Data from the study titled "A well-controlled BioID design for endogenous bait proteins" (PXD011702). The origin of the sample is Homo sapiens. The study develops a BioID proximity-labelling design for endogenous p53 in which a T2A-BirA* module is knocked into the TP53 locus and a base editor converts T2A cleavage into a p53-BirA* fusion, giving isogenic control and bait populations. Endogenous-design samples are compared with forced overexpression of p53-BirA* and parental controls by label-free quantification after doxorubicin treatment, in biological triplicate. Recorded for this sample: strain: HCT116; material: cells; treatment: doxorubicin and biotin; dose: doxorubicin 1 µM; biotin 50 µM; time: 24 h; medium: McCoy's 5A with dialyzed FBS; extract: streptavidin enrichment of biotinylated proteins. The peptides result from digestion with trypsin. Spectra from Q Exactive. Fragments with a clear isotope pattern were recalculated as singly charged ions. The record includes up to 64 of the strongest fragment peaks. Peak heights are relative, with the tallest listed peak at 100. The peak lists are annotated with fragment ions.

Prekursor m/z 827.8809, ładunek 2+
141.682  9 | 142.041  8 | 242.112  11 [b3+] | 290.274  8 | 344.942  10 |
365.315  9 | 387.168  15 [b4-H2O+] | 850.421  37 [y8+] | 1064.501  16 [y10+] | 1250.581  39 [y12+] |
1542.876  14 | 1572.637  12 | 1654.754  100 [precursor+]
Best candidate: GPSYGEDVSNTTTAQK - 90%
Modified residues: none; Monoisotopic mass: 1653.7482 Da; Precursor mass error: -0.6 ppm; Share of listed intensity explained: 76%; Bond coverage: 4 of 15; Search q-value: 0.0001; Order taken from the database: G1-S3, G5-E6, D7-V8, S9-K16